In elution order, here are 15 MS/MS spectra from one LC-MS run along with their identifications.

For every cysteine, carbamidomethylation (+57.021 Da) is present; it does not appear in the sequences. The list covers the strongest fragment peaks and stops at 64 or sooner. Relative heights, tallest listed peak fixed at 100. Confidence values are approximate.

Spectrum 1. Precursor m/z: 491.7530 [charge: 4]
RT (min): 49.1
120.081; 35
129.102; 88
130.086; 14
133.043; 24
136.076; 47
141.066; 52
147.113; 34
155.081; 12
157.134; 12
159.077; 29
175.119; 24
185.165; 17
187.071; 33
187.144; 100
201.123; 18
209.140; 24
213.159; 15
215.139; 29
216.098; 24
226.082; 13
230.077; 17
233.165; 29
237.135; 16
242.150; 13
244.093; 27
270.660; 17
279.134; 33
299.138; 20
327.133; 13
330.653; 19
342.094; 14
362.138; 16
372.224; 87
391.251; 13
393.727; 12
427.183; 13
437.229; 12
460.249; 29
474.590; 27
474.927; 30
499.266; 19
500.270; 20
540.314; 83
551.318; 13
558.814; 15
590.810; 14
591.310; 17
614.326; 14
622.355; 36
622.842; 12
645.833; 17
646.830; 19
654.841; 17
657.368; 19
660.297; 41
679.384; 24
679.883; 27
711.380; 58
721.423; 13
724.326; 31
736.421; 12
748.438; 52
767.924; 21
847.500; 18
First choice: ADNEILQM(+15.99)HDLKPAPGAK (0.99)
Peak assignments: y1 at 147.11, y4 at 372.22, y6 at 540.31, y6^2+ at 270.66, y8^2+ at 391.25, y11^2+ at 590.81, y12^2+ at 654.84, y13^2+ at 711.38, y13^3+ at 474.59, y14^2+ at 767.92, b2 at 187.07, y1-H2O at 129.10, y1-NH3 at 130.09, y2-NH3 at 201.12, y11-CH4SO^2+ at 558.81, y12-CH4SO^2+ at 622.84, y12-H2O^2+ at 645.83, y13-CH4SO^2+ at 679.38, a2 at 159.08, y13^3+ isotope at 474.93, y11^2+ isotope at 591.31, y13-CH4SO^2+ isotope at 679.88

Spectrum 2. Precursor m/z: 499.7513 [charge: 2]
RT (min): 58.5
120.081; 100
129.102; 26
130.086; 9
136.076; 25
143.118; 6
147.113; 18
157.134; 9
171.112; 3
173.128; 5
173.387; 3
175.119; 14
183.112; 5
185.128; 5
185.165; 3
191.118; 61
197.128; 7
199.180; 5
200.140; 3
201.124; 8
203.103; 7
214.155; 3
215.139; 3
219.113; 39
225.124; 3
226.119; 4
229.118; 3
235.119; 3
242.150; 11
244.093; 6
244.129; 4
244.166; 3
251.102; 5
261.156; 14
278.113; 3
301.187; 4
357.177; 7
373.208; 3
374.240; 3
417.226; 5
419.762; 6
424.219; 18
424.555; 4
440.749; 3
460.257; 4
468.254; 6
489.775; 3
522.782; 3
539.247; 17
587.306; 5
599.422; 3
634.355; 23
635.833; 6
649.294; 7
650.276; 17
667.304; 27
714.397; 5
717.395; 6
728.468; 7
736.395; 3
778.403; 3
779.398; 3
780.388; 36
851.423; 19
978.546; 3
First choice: FAIQDYNK (0.99)
Peak assignments: y1 at 147.11, y2 at 261.16, y3 at 424.22, y4 at 539.25, y5 at 667.30, y6 at 780.39, y7 at 851.42, b2 at 219.11, b4 at 460.26, y1-H2O at 129.10, y1-NH3 at 130.09, y2-NH3 at 244.13, y5-H2O at 649.29, y5-NH3 at 650.28, a2 at 191.12, internal-AI-CO at 157.13, internal-AI at 185.13, internal-IQ-CO at 214.16, internal-IQ at 242.15, internal-QD at 244.09, internal-YN at 278.11, internal-IQD at 357.18, F immonium at 120.08, Y immonium at 136.08

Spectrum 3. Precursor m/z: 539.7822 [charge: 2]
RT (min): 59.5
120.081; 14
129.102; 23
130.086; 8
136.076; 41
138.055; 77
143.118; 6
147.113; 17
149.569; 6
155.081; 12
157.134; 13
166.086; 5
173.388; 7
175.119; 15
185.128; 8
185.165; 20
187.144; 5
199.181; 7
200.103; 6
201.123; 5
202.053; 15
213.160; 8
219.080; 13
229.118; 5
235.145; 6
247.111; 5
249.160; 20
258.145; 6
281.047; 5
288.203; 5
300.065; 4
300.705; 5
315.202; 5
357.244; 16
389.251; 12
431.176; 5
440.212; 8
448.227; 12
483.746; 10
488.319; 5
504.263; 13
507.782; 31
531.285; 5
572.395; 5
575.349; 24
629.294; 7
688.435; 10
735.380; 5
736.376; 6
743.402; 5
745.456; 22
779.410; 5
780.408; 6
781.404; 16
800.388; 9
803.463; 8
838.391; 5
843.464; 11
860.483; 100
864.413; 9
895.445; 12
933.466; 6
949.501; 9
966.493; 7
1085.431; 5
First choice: AM(+15.99)DGLSVTIR (0.99)
Peak assignments: y1 at 175.12, y2 at 288.20, y3 at 389.25, y4 at 488.32, y5 at 575.35, y6 at 688.44, y7 at 745.46, y8 at 860.48, y9^2+ at 504.26, b2 at 219.08, y8-NH3 at 843.46, b2-CH4SO at 155.08, b5-CH4SO at 440.21, p-CH4SO^2+ at 507.78, internal-GLS at 258.15

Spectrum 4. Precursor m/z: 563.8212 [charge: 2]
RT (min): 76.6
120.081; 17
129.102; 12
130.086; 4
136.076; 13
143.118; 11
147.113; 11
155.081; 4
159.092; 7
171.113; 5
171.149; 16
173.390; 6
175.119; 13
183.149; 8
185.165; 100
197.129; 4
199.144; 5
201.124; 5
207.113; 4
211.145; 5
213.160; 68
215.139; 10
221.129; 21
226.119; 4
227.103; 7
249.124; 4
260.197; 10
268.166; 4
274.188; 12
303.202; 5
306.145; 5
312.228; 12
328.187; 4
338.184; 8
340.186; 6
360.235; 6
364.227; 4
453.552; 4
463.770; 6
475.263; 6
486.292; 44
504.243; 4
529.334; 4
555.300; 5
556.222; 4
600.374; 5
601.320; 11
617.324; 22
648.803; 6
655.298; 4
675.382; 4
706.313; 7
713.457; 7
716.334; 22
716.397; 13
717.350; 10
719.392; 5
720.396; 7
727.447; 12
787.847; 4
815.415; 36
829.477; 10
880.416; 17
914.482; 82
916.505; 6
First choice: VIVVDDPELK (0.99)
Peak assignments: y1 at 147.11, y2 at 260.20, y4 at 486.29, y5 at 601.32, y7 at 815.42, y8 at 914.48, b2 at 213.16, b3 at 312.23, y1-H2O at 129.10, y1-NH3 at 130.09, b7-H2O at 720.40, a2 at 185.17, internal-VV-CO at 171.15, internal-VV at 199.14, internal-PE at 227.10, internal-PEL at 340.19

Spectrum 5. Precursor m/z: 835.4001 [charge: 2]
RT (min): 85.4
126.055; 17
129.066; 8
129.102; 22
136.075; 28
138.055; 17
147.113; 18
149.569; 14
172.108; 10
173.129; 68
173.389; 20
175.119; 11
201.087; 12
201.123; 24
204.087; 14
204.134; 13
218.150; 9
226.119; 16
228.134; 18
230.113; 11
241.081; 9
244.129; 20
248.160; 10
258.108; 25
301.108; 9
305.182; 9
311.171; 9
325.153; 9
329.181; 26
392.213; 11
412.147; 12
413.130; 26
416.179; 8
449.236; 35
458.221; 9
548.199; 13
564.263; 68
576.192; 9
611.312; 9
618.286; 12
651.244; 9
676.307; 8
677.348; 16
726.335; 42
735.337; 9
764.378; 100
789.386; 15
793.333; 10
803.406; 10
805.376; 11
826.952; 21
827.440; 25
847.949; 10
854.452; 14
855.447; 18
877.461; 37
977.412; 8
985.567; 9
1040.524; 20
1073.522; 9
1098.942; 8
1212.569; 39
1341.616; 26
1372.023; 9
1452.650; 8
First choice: TVQEGDYISLDGSTGK (0.99)
Peak assignments: y1 at 147.11, y2 at 204.13, y3 at 305.18, y4 at 392.21, y5 at 449.24, y6 at 564.26, y7 at 677.35, y8 at 764.38, y9 at 877.46, y10 at 1040.52, y12 at 1212.57, y13 at 1341.62, y14^2+ at 735.34, b2 at 201.12, b3 at 329.18, b4 at 458.22, b7 at 793.33, y1-H2O at 129.10, y14-NH3 at 1452.65, y14-H2O^2+ at 726.34, b3-H2O at 311.17, a2 at 173.13, internal-VQ at 228.13, internal-QE-CO at 230.11, internal-QE at 258.11, Y immonium at 136.08

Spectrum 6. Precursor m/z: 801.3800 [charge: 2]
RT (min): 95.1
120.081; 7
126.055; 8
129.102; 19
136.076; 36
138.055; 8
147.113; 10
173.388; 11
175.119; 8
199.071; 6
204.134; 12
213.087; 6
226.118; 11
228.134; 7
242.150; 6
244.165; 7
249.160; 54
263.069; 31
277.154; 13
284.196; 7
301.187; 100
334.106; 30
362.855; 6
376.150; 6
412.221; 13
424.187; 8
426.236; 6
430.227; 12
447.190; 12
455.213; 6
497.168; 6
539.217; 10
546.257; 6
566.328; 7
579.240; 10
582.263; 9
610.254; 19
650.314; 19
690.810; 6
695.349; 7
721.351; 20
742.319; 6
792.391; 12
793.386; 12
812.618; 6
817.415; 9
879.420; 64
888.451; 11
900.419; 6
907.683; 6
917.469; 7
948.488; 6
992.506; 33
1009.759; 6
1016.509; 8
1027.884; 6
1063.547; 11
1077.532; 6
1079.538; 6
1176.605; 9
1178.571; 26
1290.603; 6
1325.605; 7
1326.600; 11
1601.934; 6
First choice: YIM(+15.99)DAISAAGYEPGK (0.99)
Peak assignments: y1 at 147.11, y2 at 204.13, y3 at 301.19, y4 at 430.23, y6 at 650.31, y7 at 721.35, y8 at 792.39, y9 at 879.42, y10 at 992.51, y11 at 1063.55, y12 at 1178.57, y13 at 1325.61, b2 at 277.15, b3 at 424.19, b4 at 539.22, b5 at 610.25, y1-H2O at 129.10, y4-H2O at 412.22, b5-CH4SO at 546.26, b8-CH4SO at 817.42, b9-CH4SO at 888.45, a2 at 249.16, a5 at 582.26, internal-M(+15.99)D at 263.07, internal-M(+15.99)DA at 334.11, internal-IM(+15.99)DA at 447.19, Y immonium at 136.08, y13 isotope at 1326.60

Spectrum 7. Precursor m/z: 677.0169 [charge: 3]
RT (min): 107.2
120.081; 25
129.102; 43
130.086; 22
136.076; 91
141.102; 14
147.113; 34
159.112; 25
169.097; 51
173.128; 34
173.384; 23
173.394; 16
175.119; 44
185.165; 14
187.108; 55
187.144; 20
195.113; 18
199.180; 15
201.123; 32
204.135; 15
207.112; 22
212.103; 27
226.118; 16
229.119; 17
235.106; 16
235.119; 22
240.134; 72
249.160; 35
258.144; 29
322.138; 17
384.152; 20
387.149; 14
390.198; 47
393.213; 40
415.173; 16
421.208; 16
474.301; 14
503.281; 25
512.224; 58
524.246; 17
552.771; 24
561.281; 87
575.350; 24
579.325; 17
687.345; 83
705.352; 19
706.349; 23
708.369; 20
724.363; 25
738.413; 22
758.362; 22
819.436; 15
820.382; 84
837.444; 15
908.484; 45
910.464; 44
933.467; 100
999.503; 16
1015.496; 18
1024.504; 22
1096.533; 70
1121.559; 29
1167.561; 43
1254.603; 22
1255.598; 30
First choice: TGDHLVTLAPNGDYTTVVR (0.99)
Peak assignments: y1 at 175.12, y4 at 474.30, y5 at 575.35, y6 at 738.41, y8 at 910.46, y9 at 1024.50, y10 at 1121.56, y10^2+ at 561.28, b5 at 524.25, b7 at 724.36, b8 at 837.44, b9 at 908.48, y10-NH3^2+ at 552.77, b7-H2O at 706.35, b8-H2O at 819.44, b16-NH3^2+ at 820.38, internal-PNGD at 384.15, Y immonium at 136.08

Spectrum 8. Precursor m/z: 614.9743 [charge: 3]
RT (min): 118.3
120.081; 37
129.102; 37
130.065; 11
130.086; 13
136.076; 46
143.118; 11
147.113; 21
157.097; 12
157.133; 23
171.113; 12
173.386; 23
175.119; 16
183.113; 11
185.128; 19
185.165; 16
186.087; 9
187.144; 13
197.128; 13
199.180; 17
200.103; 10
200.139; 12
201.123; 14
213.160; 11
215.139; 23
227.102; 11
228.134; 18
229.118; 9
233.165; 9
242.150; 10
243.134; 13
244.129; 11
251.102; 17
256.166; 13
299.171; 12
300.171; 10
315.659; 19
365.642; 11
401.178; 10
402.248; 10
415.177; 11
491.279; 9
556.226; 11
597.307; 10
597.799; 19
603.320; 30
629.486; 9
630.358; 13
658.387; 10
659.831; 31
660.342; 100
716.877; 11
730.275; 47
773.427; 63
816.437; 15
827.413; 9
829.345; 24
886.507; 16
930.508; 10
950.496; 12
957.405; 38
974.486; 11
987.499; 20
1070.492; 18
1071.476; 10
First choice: HDSAFDGVQIIGGNVGTR (0.90)
Peak assignments: y1 at 175.12, y6 at 603.32, y7 at 660.34, y8 at 773.43, y9 at 886.51, y14^2+ at 716.88, b7 at 730.28, b7^2+ at 365.64, b8 at 829.35, b8^2+ at 415.18, b9 at 957.41, b10 at 1070.49, internal-IGG at 228.13, F immonium at 120.08

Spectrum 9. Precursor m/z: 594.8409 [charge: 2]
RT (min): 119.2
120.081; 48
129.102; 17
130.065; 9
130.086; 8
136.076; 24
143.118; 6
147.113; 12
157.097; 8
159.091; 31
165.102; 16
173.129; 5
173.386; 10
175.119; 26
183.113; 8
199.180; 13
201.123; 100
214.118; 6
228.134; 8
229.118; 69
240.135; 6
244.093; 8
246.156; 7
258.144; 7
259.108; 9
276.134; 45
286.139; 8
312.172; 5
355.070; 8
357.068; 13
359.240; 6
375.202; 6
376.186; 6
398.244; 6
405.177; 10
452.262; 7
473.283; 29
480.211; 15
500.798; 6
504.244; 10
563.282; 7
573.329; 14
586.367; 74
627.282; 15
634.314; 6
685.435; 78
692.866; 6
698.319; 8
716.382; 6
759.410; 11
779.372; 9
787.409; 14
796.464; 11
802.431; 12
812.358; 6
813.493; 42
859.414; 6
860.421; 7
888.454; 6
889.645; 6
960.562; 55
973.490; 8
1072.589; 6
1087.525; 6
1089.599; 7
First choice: VEFQVINIAR (0.99)
Peak assignments: y1 at 175.12, y2 at 246.16, y3 at 359.24, y4 at 473.28, y5 at 586.37, y6 at 685.44, y7 at 813.49, y8 at 960.56, y9 at 1089.60, b2 at 229.12, b3 at 376.19, b4 at 504.24, y7-NH3 at 796.46, a2 at 201.12, internal-QV at 228.13, internal-FQ at 276.13, internal-FQV at 375.20, internal-EFQ at 405.18, F immonium at 120.08

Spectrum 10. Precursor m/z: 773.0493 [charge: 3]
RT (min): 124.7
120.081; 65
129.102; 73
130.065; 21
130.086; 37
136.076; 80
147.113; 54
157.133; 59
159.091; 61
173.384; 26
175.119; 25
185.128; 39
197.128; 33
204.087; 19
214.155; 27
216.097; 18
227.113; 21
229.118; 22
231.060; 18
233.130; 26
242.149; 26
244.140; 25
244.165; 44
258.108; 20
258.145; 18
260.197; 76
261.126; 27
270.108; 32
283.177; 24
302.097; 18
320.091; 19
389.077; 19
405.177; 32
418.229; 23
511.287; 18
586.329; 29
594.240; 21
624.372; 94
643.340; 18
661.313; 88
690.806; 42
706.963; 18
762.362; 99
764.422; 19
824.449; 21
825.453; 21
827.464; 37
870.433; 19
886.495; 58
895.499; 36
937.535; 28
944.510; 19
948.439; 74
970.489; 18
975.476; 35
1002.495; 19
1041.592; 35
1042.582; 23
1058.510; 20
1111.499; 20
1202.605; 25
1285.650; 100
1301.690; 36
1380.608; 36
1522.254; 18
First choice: ALEPGKEVLPGDYWTGADAAEK (0.90)
Peak assignments: y1 at 147.11, y4 at 418.23, y7 at 661.31, y8 at 762.36, y9 at 948.44, y10 at 1111.50, y13 at 1380.61, y13^2+ at 690.81, y19^2+ at 1002.50, b2 at 185.13, b8 at 824.45, b9 at 937.54, y1-H2O at 129.10, y1-NH3 at 130.09, y2-H2O at 258.15, a2 at 157.13, internal-ADA at 258.11, internal-PGD at 270.11, internal-PGK at 283.18, internal-PGKEV at 511.29, internal-PGKEVL at 624.37, Y immonium at 136.08, W immonium at 159.09, b8 isotope at 825.45

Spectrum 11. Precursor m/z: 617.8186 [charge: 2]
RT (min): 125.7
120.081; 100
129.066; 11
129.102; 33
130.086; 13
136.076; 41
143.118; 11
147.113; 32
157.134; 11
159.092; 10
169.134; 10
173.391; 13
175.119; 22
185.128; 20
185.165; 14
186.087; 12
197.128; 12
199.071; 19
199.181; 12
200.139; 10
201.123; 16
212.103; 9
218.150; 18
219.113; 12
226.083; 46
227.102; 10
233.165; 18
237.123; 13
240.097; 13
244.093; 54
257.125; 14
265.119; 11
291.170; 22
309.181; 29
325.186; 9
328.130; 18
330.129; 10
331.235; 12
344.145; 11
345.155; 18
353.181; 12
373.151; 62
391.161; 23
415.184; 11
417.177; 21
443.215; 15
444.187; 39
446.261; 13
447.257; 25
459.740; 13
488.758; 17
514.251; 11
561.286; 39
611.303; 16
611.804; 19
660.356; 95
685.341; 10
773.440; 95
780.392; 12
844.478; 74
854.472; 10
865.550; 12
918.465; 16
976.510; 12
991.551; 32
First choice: ENFALVDDLAK (0.99)
Peak assignments: y1 at 147.11, y2 at 218.15, y3 at 331.24, y4 at 446.26, y5 at 561.29, y6 at 660.36, y7 at 773.44, y8 at 844.48, y9 at 991.55, b2 at 244.09, b3 at 391.16, y1-H2O at 129.10, y1-NH3 at 130.09, y2-H2O at 200.14, y2-NH3 at 201.12, b2-H2O at 226.08, b3-H2O at 373.15, b4-H2O at 444.19, internal-AL-CO at 157.13, internal-AL at 185.13, internal-FA at 219.11, internal-VDD at 330.13, internal-DDL at 344.15, internal-DDLA at 415.18, internal-LVDD at 443.22, F immonium at 120.08

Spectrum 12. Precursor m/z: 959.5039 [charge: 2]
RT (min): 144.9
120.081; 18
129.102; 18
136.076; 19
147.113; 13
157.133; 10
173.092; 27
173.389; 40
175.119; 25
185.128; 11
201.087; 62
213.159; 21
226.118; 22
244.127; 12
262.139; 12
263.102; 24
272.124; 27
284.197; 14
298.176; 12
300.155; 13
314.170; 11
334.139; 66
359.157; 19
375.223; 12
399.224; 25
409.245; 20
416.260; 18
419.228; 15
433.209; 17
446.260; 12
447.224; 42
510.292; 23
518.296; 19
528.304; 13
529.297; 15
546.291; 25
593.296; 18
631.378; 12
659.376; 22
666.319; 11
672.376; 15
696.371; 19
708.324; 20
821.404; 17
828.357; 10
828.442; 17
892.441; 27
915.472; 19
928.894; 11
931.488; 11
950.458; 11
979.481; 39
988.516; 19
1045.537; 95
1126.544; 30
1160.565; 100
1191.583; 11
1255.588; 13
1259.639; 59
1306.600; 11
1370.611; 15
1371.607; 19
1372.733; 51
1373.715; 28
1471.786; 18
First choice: FDAIVLVDGGGTTGQAGAIR (0.99)
Peak assignments: y1 at 175.12, y4 at 416.26, y7 at 672.38, y10 at 931.49, y11 at 988.52, y12 at 1045.54, y13 at 1160.57, y14 at 1259.64, y16 at 1471.79, b2 at 263.10, b3 at 334.14, b4 at 447.22, b5 at 546.29, b6 at 659.38, a4 at 419.23, a5 at 518.30, a6 at 631.38, internal-AI-CO at 157.13, internal-AI at 185.13, internal-IV at 213.16, internal-AIV at 284.20, internal-DAI at 300.16, internal-DAIV at 399.22, F immonium at 120.08
Probably co-isolated: AEASSTDEFSALDM(+15.99)ALDK/2 at m/z 958.92, with y1 at 147.11, b2 at 201.09, y2 at 262.14, b3 at 272.12, b4 at 359.16, y3 at 375.22, y4 at 446.26, y5 at 593.30, y6 at 708.32, y7 at 821.40, y8 at 892.44, y9 at 979.48, y10 at 1126.54, y11 at 1255.59, y12 at 1370.61

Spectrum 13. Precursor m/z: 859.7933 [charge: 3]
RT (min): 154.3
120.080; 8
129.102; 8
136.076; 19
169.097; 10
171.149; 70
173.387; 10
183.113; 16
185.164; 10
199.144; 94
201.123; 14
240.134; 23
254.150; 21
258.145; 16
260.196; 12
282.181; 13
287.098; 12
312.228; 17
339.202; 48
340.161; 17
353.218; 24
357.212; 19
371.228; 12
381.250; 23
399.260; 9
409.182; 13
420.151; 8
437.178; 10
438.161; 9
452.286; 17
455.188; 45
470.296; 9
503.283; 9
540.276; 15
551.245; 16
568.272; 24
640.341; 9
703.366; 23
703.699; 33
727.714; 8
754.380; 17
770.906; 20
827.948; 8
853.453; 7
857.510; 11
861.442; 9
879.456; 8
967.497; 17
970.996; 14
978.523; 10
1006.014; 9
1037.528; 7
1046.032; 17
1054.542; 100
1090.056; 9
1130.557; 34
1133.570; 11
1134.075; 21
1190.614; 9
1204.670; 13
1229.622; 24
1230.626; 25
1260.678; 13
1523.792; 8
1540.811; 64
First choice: VVISAPAGNDLPTIVYNVNHNELK (0.99)
Peak assignments: y2 at 260.20, y4 at 503.28, y5 at 640.34, y6 at 754.38, y7 at 853.45, y8 at 967.50, y9 at 1130.56, y10 at 1229.62, y13 at 1540.81, y13^2+ at 770.91, y18^2+ at 1006.01, y19^2+ at 1054.54, y20^2+ at 1090.06, y21^2+ at 1133.57, b2 at 199.14, b3 at 312.23, b4 at 399.26, b5 at 470.30, y1-H2O at 129.10, y3-H2O at 371.23, y13-NH3 at 1523.79, y19-NH3^2+ at 1046.03, b4-H2O at 381.25, b5-H2O at 452.29, a2 at 171.15, internal-AP at 169.10, internal-IS-H2O at 183.11, internal-IS at 201.12, internal-APA at 240.13, internal-GND at 287.10, internal-PAGN at 340.16, internal-PAGND at 455.19, internal-PAGNDL at 568.27, Y immonium at 136.08, y21^2+ isotope at 1134.08, y10 isotope at 1230.63

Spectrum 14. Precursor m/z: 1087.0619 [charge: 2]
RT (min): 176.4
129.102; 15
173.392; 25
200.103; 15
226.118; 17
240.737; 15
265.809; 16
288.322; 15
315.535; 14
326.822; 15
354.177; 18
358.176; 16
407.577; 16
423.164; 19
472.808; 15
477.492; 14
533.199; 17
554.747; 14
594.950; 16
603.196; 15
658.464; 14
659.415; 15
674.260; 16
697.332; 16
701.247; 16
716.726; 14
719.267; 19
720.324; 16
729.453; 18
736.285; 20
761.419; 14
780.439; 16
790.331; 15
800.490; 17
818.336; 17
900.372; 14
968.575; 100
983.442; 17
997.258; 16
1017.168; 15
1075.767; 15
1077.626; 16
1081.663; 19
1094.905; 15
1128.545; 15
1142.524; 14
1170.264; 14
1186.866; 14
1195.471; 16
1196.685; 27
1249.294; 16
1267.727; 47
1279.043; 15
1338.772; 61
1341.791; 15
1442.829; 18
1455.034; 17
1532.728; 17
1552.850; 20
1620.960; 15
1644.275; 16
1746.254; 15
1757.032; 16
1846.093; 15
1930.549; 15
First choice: AQGSNYDVAADLPAAAGLLVEK (0.90)
Peak assignments: y7 at 729.45, y8 at 800.49, y10 at 968.58, y11 at 1081.66, y12 at 1196.69, y13 at 1267.73, y14 at 1338.77, y16 at 1552.85, b2 at 200.10, b7 at 736.29, y1-H2O at 129.10, b7-NH3 at 719.27, b8-NH3 at 818.34

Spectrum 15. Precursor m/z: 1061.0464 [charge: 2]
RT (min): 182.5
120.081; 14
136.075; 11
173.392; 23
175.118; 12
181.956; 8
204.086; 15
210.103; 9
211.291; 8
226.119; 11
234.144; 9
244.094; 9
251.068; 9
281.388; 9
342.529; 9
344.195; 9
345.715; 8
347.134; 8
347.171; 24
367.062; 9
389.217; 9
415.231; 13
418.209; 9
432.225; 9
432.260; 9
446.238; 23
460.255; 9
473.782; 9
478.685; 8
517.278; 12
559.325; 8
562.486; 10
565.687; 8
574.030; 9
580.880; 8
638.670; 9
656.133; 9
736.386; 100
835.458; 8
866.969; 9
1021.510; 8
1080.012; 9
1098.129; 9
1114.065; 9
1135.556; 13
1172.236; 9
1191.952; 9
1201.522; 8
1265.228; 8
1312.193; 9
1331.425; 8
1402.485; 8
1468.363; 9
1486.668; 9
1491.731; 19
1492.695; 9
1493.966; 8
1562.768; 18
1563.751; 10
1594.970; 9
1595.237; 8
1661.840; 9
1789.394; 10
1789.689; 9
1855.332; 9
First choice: IGFAAVAGEAVNDAVPELYSK (0.90)
Peak assignments: y2 at 234.14, y6 at 736.39, y7 at 835.46, y9 at 1021.51, y10 at 1135.56, y14 at 1491.73, y15 at 1562.77, y16 at 1661.84, b4 at 389.22, b5 at 460.26, b6 at 559.33, a5 at 432.26, internal-GFAA at 347.17, F immonium at 120.08, Y immonium at 136.08

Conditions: Recorded for this sample: organism: human gut microbiota; material: fecal microbes (stool). Cleaved with trypsin. Spectra were recorded on Orbitrap Fusion using HCD fragmentation.